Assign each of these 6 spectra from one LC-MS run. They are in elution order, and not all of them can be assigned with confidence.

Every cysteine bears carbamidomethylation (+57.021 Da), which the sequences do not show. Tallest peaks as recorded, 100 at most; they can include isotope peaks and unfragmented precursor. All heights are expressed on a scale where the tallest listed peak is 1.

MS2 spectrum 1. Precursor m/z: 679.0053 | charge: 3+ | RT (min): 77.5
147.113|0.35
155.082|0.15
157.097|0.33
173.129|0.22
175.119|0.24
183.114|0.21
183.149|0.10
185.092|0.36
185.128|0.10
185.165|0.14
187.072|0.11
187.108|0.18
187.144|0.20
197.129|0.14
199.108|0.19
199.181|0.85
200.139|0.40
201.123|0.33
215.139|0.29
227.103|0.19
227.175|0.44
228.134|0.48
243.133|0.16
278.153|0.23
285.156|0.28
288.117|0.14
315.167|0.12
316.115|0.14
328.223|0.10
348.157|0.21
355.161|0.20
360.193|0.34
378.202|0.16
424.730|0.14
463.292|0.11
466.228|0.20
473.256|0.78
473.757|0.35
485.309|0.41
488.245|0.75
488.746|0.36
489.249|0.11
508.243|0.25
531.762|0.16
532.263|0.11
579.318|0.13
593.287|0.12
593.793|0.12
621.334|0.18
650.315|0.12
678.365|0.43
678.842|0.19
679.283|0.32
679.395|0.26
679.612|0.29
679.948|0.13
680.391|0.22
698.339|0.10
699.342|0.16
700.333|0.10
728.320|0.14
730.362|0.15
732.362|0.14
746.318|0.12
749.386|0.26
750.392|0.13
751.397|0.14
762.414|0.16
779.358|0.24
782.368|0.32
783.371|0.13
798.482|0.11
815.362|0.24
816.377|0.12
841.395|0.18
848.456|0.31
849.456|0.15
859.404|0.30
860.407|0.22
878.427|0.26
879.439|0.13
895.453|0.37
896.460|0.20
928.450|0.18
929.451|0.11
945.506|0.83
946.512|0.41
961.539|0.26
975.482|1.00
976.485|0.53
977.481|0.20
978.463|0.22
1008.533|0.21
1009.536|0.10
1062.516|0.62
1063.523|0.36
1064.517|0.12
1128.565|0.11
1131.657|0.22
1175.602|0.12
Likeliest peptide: LITSEGEEISPEQLTEMK picked at isotope +1 (prob. 0.99)
Cleavages seen: 12 of 17
Assignments: y1+ = 147.113, y2+ = 278.153, y4+ = 508.243, y5+ = 621.334, y6+ = 749.386, y7+ = 878.427, y8+ = 975.482, y8++ = 488.245, y9+ = 1062.516, y9++ = 531.762, y10+ = 1175.602, b2+ = 227.175, b3+ = 328.223, b7+ = 730.362, b8+ = 859.404, y6-NH3+ = 732.362, b8-H2O+ = 841.395, a2+ = 199.181, int(EGE) = 316.115, int(PEQ) = 355.161, int(PEQLTE) = 698.339, y8++ M+1 = 488.746, y8++ M+2 = 489.249, y9++ M+1 = 532.263, int(PEQLTE) M+1 = 699.342, y6+ M+1 = 750.392, b8+ M+1 = 860.407, y8+ M+1 = 976.485, y8+ M+2 = 977.481, y9+ M+1 = 1063.523, y9+ M+2 = 1064.517

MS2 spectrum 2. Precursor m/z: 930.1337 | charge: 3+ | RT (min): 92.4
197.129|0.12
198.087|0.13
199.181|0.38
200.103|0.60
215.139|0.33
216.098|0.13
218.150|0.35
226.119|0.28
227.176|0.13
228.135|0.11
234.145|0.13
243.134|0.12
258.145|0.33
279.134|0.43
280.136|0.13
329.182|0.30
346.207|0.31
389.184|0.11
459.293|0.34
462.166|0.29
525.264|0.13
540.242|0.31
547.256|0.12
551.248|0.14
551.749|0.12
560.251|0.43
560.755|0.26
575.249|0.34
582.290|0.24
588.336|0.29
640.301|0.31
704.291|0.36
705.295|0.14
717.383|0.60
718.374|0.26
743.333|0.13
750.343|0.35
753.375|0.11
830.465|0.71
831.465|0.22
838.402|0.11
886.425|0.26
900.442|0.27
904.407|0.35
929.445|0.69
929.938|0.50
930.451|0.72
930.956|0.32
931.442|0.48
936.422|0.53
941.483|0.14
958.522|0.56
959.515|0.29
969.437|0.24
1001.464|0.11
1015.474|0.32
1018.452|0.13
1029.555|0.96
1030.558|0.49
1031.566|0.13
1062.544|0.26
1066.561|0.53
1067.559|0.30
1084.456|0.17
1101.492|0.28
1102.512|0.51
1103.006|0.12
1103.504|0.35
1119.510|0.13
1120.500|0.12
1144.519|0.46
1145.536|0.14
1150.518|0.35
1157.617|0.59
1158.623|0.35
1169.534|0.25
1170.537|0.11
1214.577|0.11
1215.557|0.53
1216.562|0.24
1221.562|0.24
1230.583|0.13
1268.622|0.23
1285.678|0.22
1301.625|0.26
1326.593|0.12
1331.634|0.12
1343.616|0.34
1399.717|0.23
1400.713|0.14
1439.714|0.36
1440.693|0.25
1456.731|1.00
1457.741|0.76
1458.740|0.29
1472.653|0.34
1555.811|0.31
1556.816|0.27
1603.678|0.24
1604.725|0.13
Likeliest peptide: AQM(+15.99)DIESLNTLVGNQQAQIEELQAK picked at isotope +1 (prob. 0.99)
Cleavages seen: 20 of 24
Assignments: y2+ = 218.150, y3+ = 346.207, y4+ = 459.293, y5+ = 588.336, y6+ = 717.383, y7+ = 830.465, y8+ = 958.522, y9+ = 1029.555, y10+ = 1157.617, y11+ = 1285.678, y12+ = 1399.717, y13+ = 1456.731, y14+ = 1555.811, b2+ = 200.103, b4+ = 462.166, b5+ = 575.249, b6+ = 704.291, b8+ = 904.407, b9+ = 1018.452, b10+ = 1119.510, y3-NH3+ = 329.182, y8-NH3+ = 941.483, y13-NH3+ = 1439.714, b10-H2O+ = 1101.492, b11-H2O+ = 1214.577, b11-NH3+ = 1215.557, a5+ = 547.256, int(TL-H2O) = 197.129, int(NT-H2O) = 198.087, int(TL) = 215.139, int(NT) = 216.098, int(LN) = 228.135, int(IE) = 243.134, b6+ M+1 = 705.295, y7+ M+1 = 831.465, y9+ M+1 = 1030.558, y9+ M+2 = 1031.566, y10+ M+1 = 1158.623, b11-NH3+ M+1 = 1216.562, y12+ M+1 = 1400.713, y13+ M+1 = 1457.741, y13+ M+2 = 1458.740, y14+ M+1 = 1556.816

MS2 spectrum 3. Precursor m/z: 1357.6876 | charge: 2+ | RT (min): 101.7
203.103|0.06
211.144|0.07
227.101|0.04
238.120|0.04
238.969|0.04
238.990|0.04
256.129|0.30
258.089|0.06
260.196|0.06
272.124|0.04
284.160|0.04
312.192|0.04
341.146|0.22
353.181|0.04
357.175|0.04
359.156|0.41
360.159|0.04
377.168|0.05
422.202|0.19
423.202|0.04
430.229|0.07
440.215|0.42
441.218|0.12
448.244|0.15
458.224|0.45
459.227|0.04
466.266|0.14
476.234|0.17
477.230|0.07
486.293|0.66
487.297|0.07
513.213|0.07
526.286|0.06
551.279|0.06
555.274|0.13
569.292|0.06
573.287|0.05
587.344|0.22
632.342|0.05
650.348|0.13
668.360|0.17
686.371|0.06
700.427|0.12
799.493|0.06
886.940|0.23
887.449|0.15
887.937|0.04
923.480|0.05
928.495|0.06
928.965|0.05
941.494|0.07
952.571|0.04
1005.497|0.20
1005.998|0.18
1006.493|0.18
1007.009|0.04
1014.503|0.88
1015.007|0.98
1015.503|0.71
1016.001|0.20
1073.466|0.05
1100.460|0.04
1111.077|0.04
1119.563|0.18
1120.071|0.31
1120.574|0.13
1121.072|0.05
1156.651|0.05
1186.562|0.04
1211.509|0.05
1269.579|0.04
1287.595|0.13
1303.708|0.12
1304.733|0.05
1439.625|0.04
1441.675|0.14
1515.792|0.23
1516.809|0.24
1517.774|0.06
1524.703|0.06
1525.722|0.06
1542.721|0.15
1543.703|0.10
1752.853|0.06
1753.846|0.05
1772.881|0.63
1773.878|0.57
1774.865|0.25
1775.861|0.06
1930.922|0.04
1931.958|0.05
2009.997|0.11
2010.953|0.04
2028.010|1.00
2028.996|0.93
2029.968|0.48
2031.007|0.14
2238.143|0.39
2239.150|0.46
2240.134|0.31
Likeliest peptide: TTSSVPIPGTPCPDFEVEVLTPELK picked at isotope +1 (prob. 0.99)
Cleavages seen: 15 of 24
Assignments: y2+ = 260.196, y4+ = 486.293, y5+ = 587.344, y6+ = 700.427, y7+ = 799.493, y10+ = 1156.651, y11+ = 1303.708, y13+ = 1515.792, y15+ = 1772.881, y15++ = 886.940, y17+ = 1930.922, y18+ = 2028.010, y18++ = 1014.503, y20+ = 2238.143, y20++ = 1119.563, b2+ = 203.103, b4+ = 377.168, b5+ = 476.234, b6+ = 573.287, b7+ = 686.371, b10+ = 941.494, y16-NH3++ = 928.965, y18-H2O+ = 2009.997, y18-NH3+ = 2010.953, y18-H2O++ = 1005.497, y20-NH3++ = 1111.077, b3-H2O+ = 272.124, b4-H2O+ = 359.156, b5-H2O+ = 458.224, b6-H2O+ = 555.274, b7-H2O+ = 668.360, b10-H2O+ = 923.480, int(PI) = 211.144, int(PE) = 227.101, int(PGT-H2O) = 238.120, int(PGT) = 256.129, int(PC) = 258.089, int(SVP) = 284.160, int(LTP) = 312.192, int(PGTP) = 353.181, int(PIPGT) = 466.266, int(PGTPC) = 513.213, b4-H2O+ M+1 = 360.159, b5-H2O+ M+1 = 459.227, y4+ M+1 = 487.297, y15++ M+1 = 887.449, y18-H2O++ M+1 = 1005.998, y18-H2O++ M+2 = 1006.493, y18++ M+1 = 1015.007, y18++ M+2 = 1015.503, y18++ M+3 = 1016.001, y20++ M+1 = 1120.071, y20++ M+2 = 1120.574, y20++ M+3 = 1121.072, y15+ M+1 = 1773.878, y20+ M+1 = 2239.150

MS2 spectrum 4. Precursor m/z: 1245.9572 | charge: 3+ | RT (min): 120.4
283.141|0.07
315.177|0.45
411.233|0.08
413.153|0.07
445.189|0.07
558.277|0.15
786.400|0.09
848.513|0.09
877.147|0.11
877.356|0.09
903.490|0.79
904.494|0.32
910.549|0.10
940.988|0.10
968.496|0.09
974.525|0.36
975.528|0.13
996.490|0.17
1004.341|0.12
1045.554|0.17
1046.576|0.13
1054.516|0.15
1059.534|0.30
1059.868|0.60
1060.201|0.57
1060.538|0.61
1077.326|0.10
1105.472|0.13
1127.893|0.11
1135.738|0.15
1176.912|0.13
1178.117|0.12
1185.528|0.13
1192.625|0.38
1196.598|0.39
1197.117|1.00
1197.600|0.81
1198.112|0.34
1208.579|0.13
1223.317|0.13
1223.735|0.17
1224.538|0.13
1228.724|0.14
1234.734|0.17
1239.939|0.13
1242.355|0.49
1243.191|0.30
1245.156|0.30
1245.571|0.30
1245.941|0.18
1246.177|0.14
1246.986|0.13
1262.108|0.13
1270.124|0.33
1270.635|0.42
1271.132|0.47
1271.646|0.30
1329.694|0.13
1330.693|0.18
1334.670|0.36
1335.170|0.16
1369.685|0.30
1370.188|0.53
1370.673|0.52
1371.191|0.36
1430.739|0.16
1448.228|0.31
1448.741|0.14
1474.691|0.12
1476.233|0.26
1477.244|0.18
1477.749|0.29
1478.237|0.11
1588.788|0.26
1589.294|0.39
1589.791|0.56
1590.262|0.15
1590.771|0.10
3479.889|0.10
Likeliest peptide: ILESDPQGGVAQFPEFFQALETHFAAPTTTSQLR picked at isotope +2 (prob. 0.90)
Cleavages seen: 11 of 33
Assignments: y8+ = 903.490, y9+ = 974.525, y10+ = 1045.554, y11+ = 1192.625, y12+ = 1329.694, y13+ = 1430.739, y21++ = 1196.598, y22++ = 1270.124, y24++ = 1369.685, y27++ = 1476.233, y29++ = 1588.788, b5+ = 558.277, b10+ = 996.490, int(PQG) = 283.141, int(LESD) = 445.189, y8+ M+1 = 904.494, y9+ M+1 = 975.528, y22++ M+1 = 1270.635, y22++ M+2 = 1271.132, y12+ M+1 = 1330.693, y24++ M+1 = 1370.188, y29++ M+1 = 1589.294, y29++ M+2 = 1589.791

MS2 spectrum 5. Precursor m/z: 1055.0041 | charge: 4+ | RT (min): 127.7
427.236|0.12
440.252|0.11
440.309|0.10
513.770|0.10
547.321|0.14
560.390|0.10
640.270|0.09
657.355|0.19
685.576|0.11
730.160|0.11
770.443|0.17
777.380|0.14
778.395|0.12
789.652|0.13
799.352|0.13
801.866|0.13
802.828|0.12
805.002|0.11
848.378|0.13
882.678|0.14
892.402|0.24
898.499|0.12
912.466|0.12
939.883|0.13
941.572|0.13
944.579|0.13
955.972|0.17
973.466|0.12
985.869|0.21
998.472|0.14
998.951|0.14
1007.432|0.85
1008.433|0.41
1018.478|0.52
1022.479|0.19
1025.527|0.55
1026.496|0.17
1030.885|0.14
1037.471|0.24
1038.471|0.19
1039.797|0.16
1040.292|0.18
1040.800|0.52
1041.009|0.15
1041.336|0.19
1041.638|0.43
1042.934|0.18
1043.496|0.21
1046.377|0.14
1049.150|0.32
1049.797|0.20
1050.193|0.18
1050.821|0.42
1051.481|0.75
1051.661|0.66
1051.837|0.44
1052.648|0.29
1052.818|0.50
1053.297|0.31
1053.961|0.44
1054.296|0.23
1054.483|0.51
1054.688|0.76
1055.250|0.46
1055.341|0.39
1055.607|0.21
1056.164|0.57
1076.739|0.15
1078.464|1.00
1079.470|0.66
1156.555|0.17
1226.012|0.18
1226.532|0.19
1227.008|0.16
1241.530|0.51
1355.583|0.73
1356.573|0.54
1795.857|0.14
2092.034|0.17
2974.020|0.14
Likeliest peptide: SSVALQALQN(+0.98)GISNLEDPFSIAATGDFINYADDDDTSIAR picked at isotope +1 (prob. 0.65); SSVALQALQNGISN(+0.98)LEDPFSIAATGDFINYADDDDTSIAR picked at isotope +1 (prob. 0.15); SSVALQALQNGISNLEDPFSIAATGDFINYADDDDTSIAR picked at isotope +2 (prob. 0.10)
The extra dalton could be deamidation or an isotope peak.
Assignments (best match): y5+ = 547.321, y7+ = 777.380, y8+ = 892.402, y9+ = 1007.432, y10+ = 1078.464, y11+ = 1241.530, y12+ = 1355.583, b7+ = 657.355, b8+ = 770.443, b9+ = 898.499, y14-H2O++ = 799.352, b5-H2O+ = 440.252, y9+ M+1 = 1008.433, y10+ M+1 = 1079.470

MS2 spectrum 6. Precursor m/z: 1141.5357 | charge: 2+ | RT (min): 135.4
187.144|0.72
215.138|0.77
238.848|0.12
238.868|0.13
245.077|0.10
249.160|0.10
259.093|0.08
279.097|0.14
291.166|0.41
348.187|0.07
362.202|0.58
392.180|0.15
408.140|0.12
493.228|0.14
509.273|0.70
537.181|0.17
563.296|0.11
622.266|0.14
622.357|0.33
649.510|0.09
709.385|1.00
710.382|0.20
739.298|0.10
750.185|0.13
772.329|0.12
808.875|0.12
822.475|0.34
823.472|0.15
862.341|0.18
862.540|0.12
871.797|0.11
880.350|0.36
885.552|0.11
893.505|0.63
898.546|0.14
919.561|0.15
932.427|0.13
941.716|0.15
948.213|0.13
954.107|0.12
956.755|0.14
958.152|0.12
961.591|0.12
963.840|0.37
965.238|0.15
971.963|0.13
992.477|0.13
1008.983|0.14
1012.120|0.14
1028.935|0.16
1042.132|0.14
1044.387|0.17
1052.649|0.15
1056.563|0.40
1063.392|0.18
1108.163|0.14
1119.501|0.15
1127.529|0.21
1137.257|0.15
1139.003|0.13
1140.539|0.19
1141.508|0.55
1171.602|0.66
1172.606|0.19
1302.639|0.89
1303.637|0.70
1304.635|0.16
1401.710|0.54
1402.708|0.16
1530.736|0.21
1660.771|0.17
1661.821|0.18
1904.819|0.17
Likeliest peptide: TLYDEEEVMDYAISLFASGK picked at isotope +1 (prob. 0.99)
Cleavages seen: 15 of 19
Assignments: y3+ = 291.166, y4+ = 362.202, y5+ = 509.273, y6+ = 622.357, y7+ = 709.385, y8+ = 822.475, y9+ = 893.505, y10+ = 1056.563, y11+ = 1171.602, y12+ = 1302.639, y13+ = 1401.710, y14+ = 1530.736, b2+ = 215.138, b4+ = 493.228, b5+ = 622.266, b7+ = 880.350, b7-H2O+ = 862.341, a2+ = 187.144, int(DE) = 245.077, int(EE) = 259.093, int(YD) = 279.097, int(LYD) = 392.180, int(YDE) = 408.140, int(YDEE) = 537.181, y7+ M+1 = 710.382, y8+ M+1 = 823.472, y11+ M+1 = 1172.606, y12+ M+1 = 1303.637, y12+ M+2 = 1304.635, y13+ M+1 = 1402.708

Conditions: Derived from Giardia lamblia ATCC 50803. Sample conditions: material: trophozoite cells; medium: TYI-S-33; strain: WB-C6; genotype: parental, metronidazole sensitive. Proteolytic enzyme: trypsin. Recorded with HCD fragmentation (instrument: Q Exactive Plus).